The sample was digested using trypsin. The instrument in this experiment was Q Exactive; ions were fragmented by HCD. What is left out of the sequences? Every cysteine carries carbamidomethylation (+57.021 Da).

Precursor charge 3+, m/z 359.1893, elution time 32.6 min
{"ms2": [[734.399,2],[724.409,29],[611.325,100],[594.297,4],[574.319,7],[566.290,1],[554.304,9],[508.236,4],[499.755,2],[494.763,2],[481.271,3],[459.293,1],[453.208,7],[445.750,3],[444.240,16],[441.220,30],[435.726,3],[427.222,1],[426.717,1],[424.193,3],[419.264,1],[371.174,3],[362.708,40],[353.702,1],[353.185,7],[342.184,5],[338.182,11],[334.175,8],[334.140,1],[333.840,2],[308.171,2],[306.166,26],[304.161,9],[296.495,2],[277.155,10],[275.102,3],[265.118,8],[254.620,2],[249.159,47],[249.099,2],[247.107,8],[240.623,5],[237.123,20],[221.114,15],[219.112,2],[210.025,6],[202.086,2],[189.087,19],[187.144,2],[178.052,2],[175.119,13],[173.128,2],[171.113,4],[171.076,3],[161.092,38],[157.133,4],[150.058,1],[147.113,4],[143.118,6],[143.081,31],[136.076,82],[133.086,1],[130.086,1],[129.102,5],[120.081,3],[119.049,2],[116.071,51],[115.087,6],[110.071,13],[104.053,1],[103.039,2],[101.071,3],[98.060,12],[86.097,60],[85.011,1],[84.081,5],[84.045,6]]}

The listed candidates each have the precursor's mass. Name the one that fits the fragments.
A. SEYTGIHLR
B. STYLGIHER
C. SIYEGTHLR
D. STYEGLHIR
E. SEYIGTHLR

B, namely STYLGIHER.

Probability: 99%
Fragment matches: [(611.325, "y5"), (136.076, "immonium Y"), (86.097, "immonium L/I"), (249.159, "int(YL-CO)"), (362.708, "y6^2+"), (161.092, "a2"), (441.220, "y3"), (724.409, "y6"), (306.166, "y5^2+"), (237.123, "int(TY-CO)"), (189.087, "b2"), (444.240, "y7^2+"), (221.114, "y3^2+"), (175.119, "y1"), (110.071, "immonium H"), (277.155, "int(YL)"), (304.161, "y2"), (554.304, "y4"), (265.118, "int(TY)"), (247.107, "int(TY-H2O)"), (334.175, "int(YLG)"), (353.185, "parent-H2O^3+"), (143.118, "int(LG-CO)"), (84.045, "immonium E-H2O"), (171.113, "int(LG)"), (594.297, "y5-NH3"), (171.076, "b2-H2O"), (435.726, "y7-NH3^2+"), (424.193, "y3-NH3"), (296.495, "y7^3+"), (494.763, "y8^2+"), (308.171, "int(GIH)"), (334.140, "b3-H2O"), (353.702, "y6-H2O^2+")]